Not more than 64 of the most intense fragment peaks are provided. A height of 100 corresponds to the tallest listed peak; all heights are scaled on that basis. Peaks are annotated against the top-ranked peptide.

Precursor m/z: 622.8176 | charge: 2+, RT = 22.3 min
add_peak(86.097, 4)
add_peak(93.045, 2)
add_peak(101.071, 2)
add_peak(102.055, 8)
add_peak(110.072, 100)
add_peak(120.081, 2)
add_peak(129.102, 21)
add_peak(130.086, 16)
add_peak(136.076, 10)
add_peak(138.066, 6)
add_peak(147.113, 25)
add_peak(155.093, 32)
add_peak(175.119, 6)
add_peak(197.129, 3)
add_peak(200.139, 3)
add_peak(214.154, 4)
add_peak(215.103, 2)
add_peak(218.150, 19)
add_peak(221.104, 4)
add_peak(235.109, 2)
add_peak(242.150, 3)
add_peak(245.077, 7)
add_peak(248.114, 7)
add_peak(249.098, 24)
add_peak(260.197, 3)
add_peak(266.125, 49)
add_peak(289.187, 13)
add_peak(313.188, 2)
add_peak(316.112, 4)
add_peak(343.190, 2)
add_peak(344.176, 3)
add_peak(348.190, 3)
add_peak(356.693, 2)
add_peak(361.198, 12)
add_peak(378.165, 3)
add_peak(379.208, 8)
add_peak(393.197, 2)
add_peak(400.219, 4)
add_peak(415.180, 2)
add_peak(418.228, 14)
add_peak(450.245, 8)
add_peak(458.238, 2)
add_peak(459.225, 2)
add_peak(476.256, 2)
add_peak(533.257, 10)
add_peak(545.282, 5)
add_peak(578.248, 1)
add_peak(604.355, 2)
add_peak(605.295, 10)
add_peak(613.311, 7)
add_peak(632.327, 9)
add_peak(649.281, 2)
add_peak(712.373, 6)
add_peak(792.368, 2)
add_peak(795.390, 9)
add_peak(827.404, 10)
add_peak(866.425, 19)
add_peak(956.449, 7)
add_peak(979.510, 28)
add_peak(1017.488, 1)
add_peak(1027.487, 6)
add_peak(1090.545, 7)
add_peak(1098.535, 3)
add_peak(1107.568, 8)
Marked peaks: 147.113: y(1) +K; 218.150: y(2) +A; 289.187: y(3) +A; 418.228: y(4) +E; 533.257: y(5) +D; 632.327: y(6) +V; 795.390: y(7) +Y; 866.425: y(8) +A; 979.510: y(9) +L; 1107.568: y(10) +Q; 266.125: b(2) +HQ; 379.208: b(3) +L; 450.245: b(4) +A; 613.311: b(5) +Y; 712.373: b(6) +V; 356.693: b(6)²⁺; 827.404: b(7) +D; 956.449: b(8) +E; 1027.487: b(9) +A; 129.102: y(1)-H2O; 130.086: y(1)-NH3; 200.139: y(2)-H2O; 400.219: y(4)-H2O; 1090.545: y(10)-NH3; 545.282: y(10)-H2O²⁺; 248.114: b(2)-H2O; 249.098: b(2)-NH3; 361.198: b(3)-H2O; 214.154: internal QL-CO; 215.103: internal VD; 235.109: internal AY; 242.150: internal QL; 245.077: internal DE; 313.188: internal QLA; 316.112: internal DEA; 348.190: internal LAY; 378.165: internal YVD; 415.180: internal VDEA; 86.097: imm L/I; 101.071: imm Q; 102.055: imm E; 110.072: imm H; 136.076: imm Y
Rank 1: HQLAYVDEAAK (99%)
Modifications: none | Elemental formula: C55H85N15O18 | Theoretical neutral mass: 1243.6197 Da | Matched intensity: 85% | Bond coverage: 10 of 10 | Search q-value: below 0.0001 | Neutral mass: 1243.621 Da | Residues the ladder does not order: none

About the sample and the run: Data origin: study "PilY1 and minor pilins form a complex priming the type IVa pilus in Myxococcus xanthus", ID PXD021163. The sample originates from Myxococcus xanthus DK 1622. Experimental condition: strain: DK1622 derivative. Protease for the digest: trypsin. Spectrometer: Q Exactive.